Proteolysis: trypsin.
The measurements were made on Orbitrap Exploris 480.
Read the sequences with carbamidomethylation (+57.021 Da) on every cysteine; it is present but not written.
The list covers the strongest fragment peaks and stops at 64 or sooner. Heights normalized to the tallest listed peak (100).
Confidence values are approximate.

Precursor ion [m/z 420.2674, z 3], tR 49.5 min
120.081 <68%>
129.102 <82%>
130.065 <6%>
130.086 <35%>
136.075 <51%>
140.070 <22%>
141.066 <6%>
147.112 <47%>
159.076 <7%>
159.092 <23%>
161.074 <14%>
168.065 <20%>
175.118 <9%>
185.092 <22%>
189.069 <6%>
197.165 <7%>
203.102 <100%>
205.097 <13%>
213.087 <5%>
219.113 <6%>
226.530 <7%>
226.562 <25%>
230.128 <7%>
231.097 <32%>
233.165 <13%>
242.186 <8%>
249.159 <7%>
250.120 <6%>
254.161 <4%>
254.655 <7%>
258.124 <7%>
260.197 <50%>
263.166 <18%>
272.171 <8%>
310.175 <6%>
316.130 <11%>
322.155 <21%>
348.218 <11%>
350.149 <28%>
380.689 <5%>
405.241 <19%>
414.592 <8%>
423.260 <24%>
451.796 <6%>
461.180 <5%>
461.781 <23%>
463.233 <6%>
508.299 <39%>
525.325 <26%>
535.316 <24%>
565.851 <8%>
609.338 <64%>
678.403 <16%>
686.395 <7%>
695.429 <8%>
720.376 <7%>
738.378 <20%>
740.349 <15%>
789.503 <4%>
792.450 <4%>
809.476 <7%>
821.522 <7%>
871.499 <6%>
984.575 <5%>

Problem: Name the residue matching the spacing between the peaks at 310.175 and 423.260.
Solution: Gap 113.085: leucine or isoleucine (L/I), residue mass 113.084.

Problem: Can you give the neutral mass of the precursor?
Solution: 1257.780 Da, found by subtracting 1.00728 from the m/z and multiplying the difference by 3.

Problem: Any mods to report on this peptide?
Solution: Negative.

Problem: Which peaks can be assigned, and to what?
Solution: 147.11 y1 +K, 310.18 y2 +Y, 423.26 y3 +I, 789.50 y6 +LRP, 451.80 y7^2+ +L, 565.85 y9^2+ +LD, 242.19 b2 +KL, 129.10 y1-H2O, 130.09 y1-NH3, 414.59 parent-NH3^3+, 136.08 Imm-Y

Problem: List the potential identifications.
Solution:
- KLDLLRPIYK - confident

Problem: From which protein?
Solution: S-adenosylmethionine synthase (metK, H9UAG0), residues 355 to 364.

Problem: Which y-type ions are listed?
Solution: y1, y2, y3, y6, y7 and y9.

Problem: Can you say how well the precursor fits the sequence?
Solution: Referenced to the computed m/z of 420.2676, the error is -0.4 ppm.

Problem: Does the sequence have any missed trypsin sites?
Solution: Count: 1. Location: after K1.